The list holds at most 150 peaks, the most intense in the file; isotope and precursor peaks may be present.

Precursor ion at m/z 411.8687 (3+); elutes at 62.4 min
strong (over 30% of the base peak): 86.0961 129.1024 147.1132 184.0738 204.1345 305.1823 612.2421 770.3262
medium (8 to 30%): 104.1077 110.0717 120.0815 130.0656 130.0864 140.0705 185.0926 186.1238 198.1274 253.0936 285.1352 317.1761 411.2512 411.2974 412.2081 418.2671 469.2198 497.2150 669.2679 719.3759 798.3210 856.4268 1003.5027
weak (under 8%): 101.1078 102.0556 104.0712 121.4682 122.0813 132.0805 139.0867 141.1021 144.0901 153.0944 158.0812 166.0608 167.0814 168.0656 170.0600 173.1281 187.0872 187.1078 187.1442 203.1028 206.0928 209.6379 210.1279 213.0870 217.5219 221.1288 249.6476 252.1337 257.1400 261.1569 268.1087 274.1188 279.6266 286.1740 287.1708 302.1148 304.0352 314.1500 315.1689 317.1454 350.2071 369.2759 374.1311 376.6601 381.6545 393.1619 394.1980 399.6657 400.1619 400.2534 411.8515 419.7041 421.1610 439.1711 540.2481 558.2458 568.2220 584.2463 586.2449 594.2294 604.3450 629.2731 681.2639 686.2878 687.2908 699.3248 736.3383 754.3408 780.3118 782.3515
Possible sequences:
  ETFHDWITGK (confidence 99%)
Modified residues: none; Intensity explained: 60%; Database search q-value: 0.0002; Protein match: Dihydropteridine reductase (QDPR, P09417); Residues: 210-219; Observed mass: 1232.584 Da; Stretches of unproven order: E1-T2
Assigned peaks:
86.0961  immonium L/I
101.1078  immonium K
102.0556  a(1)
110.0717  immonium H
120.0815  immonium F
129.1024  y(1)-H2O
130.0864  y(1)-NH3
144.0901  y(3)-H2O(2+)
147.1132  y(1)
153.0944  y(3)(2+)
186.1238  y(2)-H2O
187.1078  y(2)-NH3
203.1028  a(2)
204.1345  y(2)
209.6379  y(4)(2+)
213.0870  b(2)-H2O
253.0936  int HD
257.1400  int FH-CO
274.1188  int DW-CO
285.1352  int FH
287.1708  y(3)-H2O
302.1148  int DW
305.1823  y(3)
399.6657  b(6)-H2O(2+)
400.1619  int FHD
400.2534  y(4)-H2O
418.2671  y(4)
439.1711  int HDW
497.2150  b(4)-H2O
586.2449  int FHDW
604.3450  y(5)
612.2421  b(5)-H2O
719.3759  y(6)
798.3210  b(6)-H2O
856.4268  y(7)
1003.5027  y(8)

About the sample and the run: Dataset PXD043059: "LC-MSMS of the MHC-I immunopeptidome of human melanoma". Sample origin: Homo sapiens. Recorded for this sample: extract: MHC class I immunoprecipitated peptides. The experiment did not involve protease digestion of the sample. The instrument used was orbitrap.